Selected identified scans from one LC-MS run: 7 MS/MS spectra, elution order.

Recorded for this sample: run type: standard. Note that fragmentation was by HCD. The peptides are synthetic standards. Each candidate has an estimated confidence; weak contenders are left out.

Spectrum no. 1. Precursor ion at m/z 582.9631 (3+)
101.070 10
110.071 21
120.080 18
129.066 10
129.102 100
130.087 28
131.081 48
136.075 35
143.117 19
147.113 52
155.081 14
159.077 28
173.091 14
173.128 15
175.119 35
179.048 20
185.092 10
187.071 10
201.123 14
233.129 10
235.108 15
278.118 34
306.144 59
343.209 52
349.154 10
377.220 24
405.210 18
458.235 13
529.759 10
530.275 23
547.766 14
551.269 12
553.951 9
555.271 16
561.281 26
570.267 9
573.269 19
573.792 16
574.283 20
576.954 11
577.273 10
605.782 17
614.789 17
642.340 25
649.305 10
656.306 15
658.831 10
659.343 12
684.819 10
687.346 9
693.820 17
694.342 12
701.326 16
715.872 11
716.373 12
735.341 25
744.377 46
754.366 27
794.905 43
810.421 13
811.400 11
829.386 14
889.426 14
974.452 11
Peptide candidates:
1. SATGFHREGPTSSATLK - probable, 90%
Mods: none
Elemental formula: C74H119N23O26
Monoisotopic mass: 1745.8697 Da
Precursor mass error: -1.3 ppm
What each peak is:
101.070 10 none
110.071 21 Imm-H
120.080 18 Imm-F
129.066 10 none
129.102 100 y1-H2O
130.087 28 y1-NH3
131.081 48 a2
136.075 35 none
143.117 19 none
147.113 52 y1
155.081 14 none
159.077 28 b2
173.091 14 none
173.128 15 none
175.119 35 none
179.048 20 none
185.092 10 none
187.071 10 none
201.123 14 none
233.129 10 none
235.108 15 none
278.118 34 none
306.144 59 TGF internal
343.209 52 none
349.154 10 none
377.220 24 none
405.210 18 none
458.235 13 none
529.759 10 none
530.275 23 y15(3+)
547.766 14 none
551.269 12 none
553.951 9 y16(3+)
555.271 16 none
561.281 26 none
570.267 9 none
573.269 19 none
573.792 16 none
574.283 20 none
576.954 11 precursor-H2O(3+)
577.273 10 none
605.782 17 b12-H2O(2+)
614.789 17 b12(2+)
642.340 25 y12(2+)
649.305 10 b13-H2O(2+)
656.306 15 none
658.831 10 none
659.343 12 none
684.819 10 b14-H2O(2+)
687.346 9 none
693.820 17 b14(2+)
694.342 12 none
701.326 16 none
715.872 11 y13(2+)
716.373 12 y13(2+)+i
735.341 25 b15-H2O(2+)
744.377 46 y14(2+)
754.366 27 none
794.905 43 y15(2+)
810.421 13 none
811.400 11 none
829.386 14 none
889.426 14 none
974.452 11 none

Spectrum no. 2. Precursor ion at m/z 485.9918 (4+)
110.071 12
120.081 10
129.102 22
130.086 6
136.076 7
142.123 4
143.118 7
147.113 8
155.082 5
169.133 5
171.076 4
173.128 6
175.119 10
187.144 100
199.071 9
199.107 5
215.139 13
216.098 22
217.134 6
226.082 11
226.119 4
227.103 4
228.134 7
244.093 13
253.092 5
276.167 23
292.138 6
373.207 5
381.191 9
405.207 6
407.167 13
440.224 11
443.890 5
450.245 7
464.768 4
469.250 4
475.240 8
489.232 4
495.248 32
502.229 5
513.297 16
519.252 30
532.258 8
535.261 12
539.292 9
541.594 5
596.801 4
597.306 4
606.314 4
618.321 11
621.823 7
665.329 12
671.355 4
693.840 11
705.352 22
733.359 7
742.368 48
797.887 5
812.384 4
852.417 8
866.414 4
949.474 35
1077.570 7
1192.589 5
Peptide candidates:
1. TLNEPGHDKPFSVNETR - secure, 99%
Mods: none
Elemental formula: C83H129N25O29
Monoisotopic mass: 1939.9388 Da
Precursor mass error: -0.4 ppm
What each peak is:
110.071 12 Imm-H
120.081 10 Imm-F
129.102 22 none
130.086 6 none
136.076 7 none
142.123 4 none
143.118 7 none
147.113 8 none
155.082 5 PG internal
169.133 5 none
171.076 4 none
173.128 6 none
175.119 10 y1
187.144 100 a2
199.071 9 none
199.107 5 EP-CO internal
215.139 13 b2
216.098 22 NE-CO internal
217.134 6 none
226.082 11 NE-H2O internal
226.119 4 none
227.103 4 EP internal
228.134 7 LN internal
244.093 13 NE internal
253.092 5 HD internal
276.167 23 y2
292.138 6 PGH internal
373.207 5 none
381.191 9 HDK internal
405.207 6 y3
407.167 13 PGHD internal
440.224 11 none
443.890 5 y11(3+)
450.245 7 none
464.768 4 none
469.250 4 none
475.240 8 y8(2+)
489.232 4 none
495.248 32 y13(3+)
502.229 5 y4-NH3
513.297 16 none
519.252 30 y4
532.258 8 none
535.261 12 PGHDK internal
539.292 9 y9(2+)
541.594 5 none
596.801 4 y10(2+)
597.306 4 y10(2+)+i
606.314 4 none
618.321 11 y5
621.823 7 none
665.329 12 y11(2+)
671.355 4 none
693.840 11 y12(2+)
705.352 22 y6
733.359 7 y13-H2O(2+)
742.368 48 y13(2+)
797.887 5 y14-H2O(2+)
812.384 4 none
852.417 8 y7
866.414 4 none
949.474 35 y8
1077.570 7 y9
1192.589 5 y10

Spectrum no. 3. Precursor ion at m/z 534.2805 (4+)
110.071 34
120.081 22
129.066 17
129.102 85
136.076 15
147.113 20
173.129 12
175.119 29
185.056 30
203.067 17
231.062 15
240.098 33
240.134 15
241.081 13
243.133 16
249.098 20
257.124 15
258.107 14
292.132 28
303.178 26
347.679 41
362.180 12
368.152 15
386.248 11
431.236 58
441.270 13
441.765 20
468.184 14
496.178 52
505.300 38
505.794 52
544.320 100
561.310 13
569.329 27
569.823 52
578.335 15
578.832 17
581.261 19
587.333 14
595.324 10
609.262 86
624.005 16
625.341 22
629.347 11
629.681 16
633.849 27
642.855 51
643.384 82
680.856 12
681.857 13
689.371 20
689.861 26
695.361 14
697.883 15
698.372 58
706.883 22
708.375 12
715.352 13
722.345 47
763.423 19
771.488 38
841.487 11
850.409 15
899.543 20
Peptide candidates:
1. DDQHLLQEQQQKVLQQR - secure, 99%
Mods: none
Elemental formula: C89H148N30O31
Monoisotopic mass: 2133.0927 Da
Precursor mass error: +0.1 ppm
What each peak is:
110.071 34 Imm-H
120.081 22 none
129.066 17 none
129.102 85 none
136.076 15 none
147.113 20 none
173.129 12 none
175.119 29 y1
185.056 30 none
203.067 17 a2
231.062 15 b2
240.098 33 QE-H2O internal
240.134 15 none
241.081 13 none
243.133 16 none
249.098 20 none
257.124 15 QQ internal
258.107 14 QE internal
292.132 28 none
303.178 26 y2
347.679 41 none
362.180 12 none
368.152 15 none
386.248 11 y6(2+)
431.236 58 y3
441.270 13 none
441.765 20 y7-NH3(2+)
468.184 14 a4
496.178 52 b4
505.300 38 none
505.794 52 y8-NH3(2+)
544.320 100 y4
561.310 13 none
569.329 27 none
569.823 52 y9-NH3(2+)
578.335 15 y9(2+)
578.832 17 y9(2+)+i
581.261 19 none
587.333 14 none
595.324 10 none
609.262 86 b5
624.005 16 none
625.341 22 none
629.347 11 none
629.681 16 none
633.849 27 y10-H2O(2+)
642.855 51 y10(2+)
643.384 82 y5
680.856 12 none
681.857 13 none
689.371 20 none
689.861 26 none
695.361 14 none
697.883 15 y11-H2O(2+)
698.372 58 y11-NH3(2+)
706.883 22 y11(2+)
708.375 12 none
715.352 13 none
722.345 47 b6
763.423 19 y12(2+)
771.488 38 y6
841.487 11 none
850.409 15 b7
899.543 20 y7

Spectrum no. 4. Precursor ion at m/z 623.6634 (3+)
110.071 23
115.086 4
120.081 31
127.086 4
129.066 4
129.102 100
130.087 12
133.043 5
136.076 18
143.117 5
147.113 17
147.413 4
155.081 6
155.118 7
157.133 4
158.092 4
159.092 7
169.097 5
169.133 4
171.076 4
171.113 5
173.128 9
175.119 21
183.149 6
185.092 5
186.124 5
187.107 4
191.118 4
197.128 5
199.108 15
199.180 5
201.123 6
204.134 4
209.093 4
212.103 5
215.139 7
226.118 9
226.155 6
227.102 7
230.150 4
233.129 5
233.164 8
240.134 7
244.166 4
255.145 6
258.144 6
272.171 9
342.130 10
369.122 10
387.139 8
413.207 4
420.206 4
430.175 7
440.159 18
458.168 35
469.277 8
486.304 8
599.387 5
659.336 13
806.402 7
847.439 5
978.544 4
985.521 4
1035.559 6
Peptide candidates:
1. FLKTPSC(cam)GGGQHITIPR - probable, 90%
Mods: carbamidomethylation on C7
Elemental formula: C82H133N25O23S
Monoisotopic mass: 1867.9727 Da
Precursor mass error: -2.3 ppm
What each peak is:
110.071 23 Imm-H
115.086 4 none
120.081 31 Imm-F
127.086 4 none
129.066 4 none
129.102 100 none
130.087 12 none
133.043 5 Imm-C(cam)
136.076 18 none
143.117 5 none
147.113 17 none
147.413 4 none
155.081 6 none
155.118 7 none
157.133 4 none
158.092 4 y1-NH3
159.092 7 none
169.097 5 none
169.133 4 none
171.076 4 none
171.113 5 none
173.128 9 none
175.119 21 y1
183.149 6 none
185.092 5 none
186.124 5 b3-H2O(2+)
187.107 4 none
191.118 4 none
197.128 5 none
199.108 15 none
199.180 5 none
201.123 6 none
204.134 4 none
209.093 4 none
212.103 5 none
215.139 7 none
226.118 9 none
226.155 6 none
227.102 7 none
230.150 4 none
233.129 5 none
233.164 8 a2
240.134 7 none
244.166 4 none
255.145 6 y2-NH3
258.144 6 none
272.171 9 y2
342.130 10 none
369.122 10 none
387.139 8 none
413.207 4 none
420.206 4 none
430.175 7 none
440.159 18 none
458.168 35 none
469.277 8 y4-NH3
486.304 8 y4
599.387 5 y5
659.336 13 none
806.402 7 none
847.439 5 none
978.544 4 y9
985.521 4 none
1035.559 6 y10

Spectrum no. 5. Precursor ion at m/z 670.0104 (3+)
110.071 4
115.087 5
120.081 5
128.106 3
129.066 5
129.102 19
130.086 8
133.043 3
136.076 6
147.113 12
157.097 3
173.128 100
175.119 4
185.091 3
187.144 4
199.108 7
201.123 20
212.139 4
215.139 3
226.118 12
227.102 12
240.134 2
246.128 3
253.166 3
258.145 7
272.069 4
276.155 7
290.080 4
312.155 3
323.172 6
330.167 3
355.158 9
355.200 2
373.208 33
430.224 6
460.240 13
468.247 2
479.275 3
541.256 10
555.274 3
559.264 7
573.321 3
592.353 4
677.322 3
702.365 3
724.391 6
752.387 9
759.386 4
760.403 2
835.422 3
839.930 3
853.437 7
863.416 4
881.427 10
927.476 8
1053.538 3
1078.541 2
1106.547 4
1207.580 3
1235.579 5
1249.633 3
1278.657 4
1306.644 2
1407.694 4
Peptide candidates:
1. SLEC(cam)LRPPQPQELSPEK - secure, 99%
Mods: carbamidomethylation on C4
Elemental formula: C86H142N24O29S
Monoisotopic mass: 2007.0095 Da
Precursor mass error: -0.1 ppm
What each peak is:
110.071 4 none
115.087 5 none
120.081 5 none
128.106 3 none
129.066 5 none
129.102 19 y1-H2O
130.086 8 y1-NH3
133.043 3 Imm-C(cam)
136.076 6 none
147.113 12 y1
157.097 3 SP-CO internal
173.128 100 a2
175.119 4 none
185.091 3 SP internal
187.144 4 none
199.108 7 PE-CO internal
201.123 20 b2
212.139 4 none
215.139 3 none
226.118 12 PQ internal
227.102 12 PE internal
240.134 2 none
246.128 3 none
253.166 3 none
258.145 7 y2-H2O
272.069 4 EC(cam)-H2O internal
276.155 7 y2
290.080 4 EC(cam) internal
312.155 3 b3-H2O
323.172 6 PPQ internal
330.167 3 b3
355.158 9 PQE internal
355.200 2 y3-H2O
373.208 33 y3
430.224 6 C(cam)LR internal
460.240 13 y4
468.247 2 b8-H2O(2+)
479.275 3 RPPQ internal
541.256 10 none
555.274 3 PQELS internal
559.264 7 EC(cam)LR internal
573.321 3 y5
592.353 4 none
677.322 3 PPQPQE internal
702.365 3 y6
724.391 6 none
752.387 9 none
759.386 4 b6
760.403 2 none
835.422 3 none
839.930 3 y14(2+)
853.437 7 none
863.416 4 none
881.427 10 none
927.476 8 y8
1053.538 3 none
1078.541 2 none
1106.547 4 none
1207.580 3 none
1235.579 5 none
1249.633 3 y11
1278.657 4 a11
1306.644 2 b11
1407.694 4 none

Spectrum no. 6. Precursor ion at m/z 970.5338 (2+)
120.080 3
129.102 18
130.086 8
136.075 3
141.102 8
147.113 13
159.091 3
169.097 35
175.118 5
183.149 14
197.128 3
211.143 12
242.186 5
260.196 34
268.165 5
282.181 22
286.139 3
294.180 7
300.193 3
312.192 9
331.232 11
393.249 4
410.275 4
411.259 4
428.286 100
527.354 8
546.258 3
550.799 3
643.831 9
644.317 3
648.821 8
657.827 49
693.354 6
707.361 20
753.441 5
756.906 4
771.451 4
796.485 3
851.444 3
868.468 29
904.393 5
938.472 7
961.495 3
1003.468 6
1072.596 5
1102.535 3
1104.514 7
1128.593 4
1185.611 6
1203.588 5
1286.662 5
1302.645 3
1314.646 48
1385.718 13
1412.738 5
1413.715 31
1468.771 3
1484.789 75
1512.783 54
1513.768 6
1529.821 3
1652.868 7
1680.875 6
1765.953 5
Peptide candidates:
1. PLTVWRDPYGEVVPALK - secure, 99%
Mods: none
Elemental formula: C92H142N22O24
Monoisotopic mass: 1939.0567 Da
Precursor mass error: -1.9 ppm
What each peak is:
120.080 3 none
129.102 18 y1-H2O
130.086 8 y1-NH3
136.075 3 Imm-Y
141.102 8 PA-CO internal
147.113 13 y1
159.091 3 Imm-W
169.097 35 PA internal
175.118 5 none
183.149 14 a2
197.128 3 VP internal
211.143 12 b2
242.186 5 y2-H2O
260.196 34 y2
268.165 5 VPA internal
282.181 22 PAL internal
286.139 3 GEV internal
294.180 7 b3-H2O
300.193 3 none
312.192 9 b3
331.232 11 y3
393.249 4 b4-H2O
410.275 4 y4-H2O
411.259 4 b4
428.286 100 y4
527.354 8 y5
546.258 3 PYGEV internal
550.799 3 none
643.831 9 none
644.317 3 none
648.821 8 b11-H2O(2+)
657.827 49 b11(2+)
693.354 6 none
707.361 20 b12(2+)
753.441 5 b6
756.906 4 none
771.451 4 none
796.485 3 none
851.444 3 b7-NH3
868.468 29 b7
904.393 5 none
938.472 7 none
961.495 3 none
1003.468 6 none
1072.596 5 y10
1102.535 3 none
1104.514 7 none
1128.593 4 b9
1185.611 6 b10
1203.588 5 none
1286.662 5 none
1302.645 3 none
1314.646 48 b11
1385.718 13 a12
1412.738 5 none
1413.715 31 b12
1468.771 3 none
1484.789 75 a13
1512.783 54 b13
1513.768 6 none
1529.821 3 y13
1652.868 7 a15
1680.875 6 b15
1765.953 5 none

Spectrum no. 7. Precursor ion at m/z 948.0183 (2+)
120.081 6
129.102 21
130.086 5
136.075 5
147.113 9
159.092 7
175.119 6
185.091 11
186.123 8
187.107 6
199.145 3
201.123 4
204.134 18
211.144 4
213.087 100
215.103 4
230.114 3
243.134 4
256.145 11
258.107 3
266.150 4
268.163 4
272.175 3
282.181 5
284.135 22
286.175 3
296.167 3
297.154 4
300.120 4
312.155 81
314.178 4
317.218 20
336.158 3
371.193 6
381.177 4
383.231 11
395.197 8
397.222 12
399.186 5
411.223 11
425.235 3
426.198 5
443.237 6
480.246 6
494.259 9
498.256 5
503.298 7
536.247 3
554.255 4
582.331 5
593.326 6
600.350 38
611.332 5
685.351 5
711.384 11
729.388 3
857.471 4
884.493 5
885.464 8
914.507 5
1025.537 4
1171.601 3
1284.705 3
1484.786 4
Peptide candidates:
1. PDVVSLLEQGKEPWLGK - secure, 99%
Mods: none
Elemental formula: C87H139N21O26
Monoisotopic mass: 1894.0200 Da
Precursor mass error: +1.1 ppm
What each peak is:
120.081 6 none
129.102 21 y1-H2O
130.086 5 y1-NH3
136.075 5 none
147.113 9 y1
159.092 7 Imm-W
175.119 6 none
185.091 11 a2
186.123 8 y2-H2O
187.107 6 y2-NH3
199.145 3 VV internal
201.123 4 SL internal
204.134 18 y2
211.144 4 none
213.087 100 b2
215.103 4 DV internal
230.114 3 EQ-CO internal
243.134 4 LE internal
256.145 11 none
258.107 3 EQ internal
266.150 4 none
268.163 4 VVS-H2O internal
272.175 3 none
282.181 5 none
284.135 22 none
286.175 3 VVS internal
296.167 3 none
297.154 4 none
300.120 4 none
312.155 81 b3
314.178 4 none
317.218 20 y3
336.158 3 none
371.193 6 LEQ internal
381.177 4 none
383.231 11 a4
395.197 8 none
397.222 12 PWL internal
399.186 5 none
411.223 11 b4
425.235 3 none
426.198 5 none
443.237 6 none
480.246 6 b5-H2O
494.259 9 none
498.256 5 b5
503.298 7 y4
536.247 3 none
554.255 4 none
582.331 5 none
593.326 6 b6-H2O
600.350 38 y5
611.332 5 b6
685.351 5 none
711.384 11 y6-H2O
729.388 3 y6
857.471 4 none
884.493 5 none
885.464 8 none
914.507 5 y8
1025.537 4 y9-NH3
1171.601 3 y10
1284.705 3 y11
1484.786 4 none